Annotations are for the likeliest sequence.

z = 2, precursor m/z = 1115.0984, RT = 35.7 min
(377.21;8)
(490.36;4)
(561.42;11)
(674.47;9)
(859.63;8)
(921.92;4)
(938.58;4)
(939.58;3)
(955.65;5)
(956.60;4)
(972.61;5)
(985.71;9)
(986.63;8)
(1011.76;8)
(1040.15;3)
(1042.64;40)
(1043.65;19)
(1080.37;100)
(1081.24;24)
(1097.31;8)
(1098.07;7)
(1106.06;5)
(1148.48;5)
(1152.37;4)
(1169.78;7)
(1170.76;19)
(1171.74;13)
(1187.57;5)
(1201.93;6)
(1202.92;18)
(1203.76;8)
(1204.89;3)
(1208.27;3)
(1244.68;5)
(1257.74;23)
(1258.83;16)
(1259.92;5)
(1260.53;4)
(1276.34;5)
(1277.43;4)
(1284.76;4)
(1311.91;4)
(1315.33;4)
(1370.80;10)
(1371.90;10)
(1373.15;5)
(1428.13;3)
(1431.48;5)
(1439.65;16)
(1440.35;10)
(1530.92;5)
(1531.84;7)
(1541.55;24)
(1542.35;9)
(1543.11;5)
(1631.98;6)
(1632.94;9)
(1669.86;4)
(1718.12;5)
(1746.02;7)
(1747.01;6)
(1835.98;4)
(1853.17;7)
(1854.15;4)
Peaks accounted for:
377.21  y3 +TTR
490.36  y4 +I
561.42  y5 +A
674.47  y6 +L
985.71  y9 +PTL
1042.64  y10 +G
1170.76  y12 +GA
1257.74  y13 +S
1370.80  y14 +I
1530.92  y15 +C(+57.02)
1631.98  y16 +T
1746.02  y17 +N
972.61  b9
1187.57  b12 +SGA
1244.68  b13 +G
1853.17  b19
955.65  b9-NH3
1835.98  b19-NH3
1106.06  prec-H2O^2
956.60  b9-NH3 M+1
1043.65  y10 M+1
1171.74  y12 M+1
1258.83  y13 M+1
1371.90  y14 M+1
1747.01  y17 M+1
1854.15  b19 M+1
Assignment: ELGALNTC(+57.02)ISGAGPTLLAITTR
Estimated confidence: about even, 50%
Lower-ranked matches: ELGALNTC(+57.02)ISGAGPTILAITTR [about even, 50%]
Observed mass: 2228.182 Da

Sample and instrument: Sample organism: Eubacterium limosum. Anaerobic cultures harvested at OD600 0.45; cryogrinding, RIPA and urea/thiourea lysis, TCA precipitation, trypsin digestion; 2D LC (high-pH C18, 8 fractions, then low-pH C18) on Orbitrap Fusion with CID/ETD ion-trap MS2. Sample details: strain: ATCC 8486; material: cells; medium: defined medium with 50 mM proline betaine; treatment: growth substrate proline betaine. Digestion protease: trypsin. Source instrument: Orbitrap Fusion. Low-resolution MS/MS; allow 0.5 m/z on fragment masses.